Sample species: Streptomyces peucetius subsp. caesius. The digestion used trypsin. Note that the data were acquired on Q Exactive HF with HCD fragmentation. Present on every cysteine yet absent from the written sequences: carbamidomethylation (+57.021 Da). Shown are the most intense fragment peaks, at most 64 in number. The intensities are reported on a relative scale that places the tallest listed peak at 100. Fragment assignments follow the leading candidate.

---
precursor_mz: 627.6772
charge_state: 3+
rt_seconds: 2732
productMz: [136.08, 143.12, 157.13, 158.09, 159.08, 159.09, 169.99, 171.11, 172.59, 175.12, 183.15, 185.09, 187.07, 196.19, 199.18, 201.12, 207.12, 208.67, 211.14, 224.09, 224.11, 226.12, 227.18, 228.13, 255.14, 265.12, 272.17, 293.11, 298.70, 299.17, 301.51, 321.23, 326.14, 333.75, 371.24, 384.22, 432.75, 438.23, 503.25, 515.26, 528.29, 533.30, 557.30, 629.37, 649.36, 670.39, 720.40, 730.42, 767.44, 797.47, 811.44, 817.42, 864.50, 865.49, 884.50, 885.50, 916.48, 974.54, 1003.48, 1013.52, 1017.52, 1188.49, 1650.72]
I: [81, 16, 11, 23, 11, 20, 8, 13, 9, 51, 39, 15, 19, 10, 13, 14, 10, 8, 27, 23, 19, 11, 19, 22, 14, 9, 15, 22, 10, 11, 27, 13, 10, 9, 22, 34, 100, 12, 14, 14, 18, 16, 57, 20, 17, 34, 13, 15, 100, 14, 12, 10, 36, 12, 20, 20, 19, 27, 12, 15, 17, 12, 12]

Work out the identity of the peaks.
175.12 = y1 +R, 272.17 = y2 +P, 371.24 = y3 +V, 557.30 = y5 +GE, 670.39 = y6 +L, 767.44 = y7 +P, 384.22 = y7^2, 864.50 = y8 +P, 432.75 = y8^2, 730.42 = b6, 916.48 = b8 +GE, 1017.52 = b9 +T, 158.09 = y1-NH3, 255.14 = y2-NH3, 321.23 = b3-H2O, 143.12 = LG-CO internal, 159.08 = GE-CO internal, 171.11 = LG internal, 183.15 = PL-CO internal, 187.07 = GE internal, 211.14 = PL internal, 265.12 = YE-CO internal, 293.11 = YE internal, 503.25 = PLYE internal, 136.08 = immonium Y

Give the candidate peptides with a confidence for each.
KPLYEVGETPPLGEVPR, probability 99%

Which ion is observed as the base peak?
It is y7 at m/z 767.44: the last 7 residues (PLGEVPR), charge 1+.

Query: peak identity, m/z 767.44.
m/z 767.44 = y7; the last 7 residues (PLGEVPR), charge 1+.

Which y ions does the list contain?
y1, y2, y3, y5, y6, y7 and y8.

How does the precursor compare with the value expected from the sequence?
Error in ppm: +2.9 (calculated m/z 627.6754).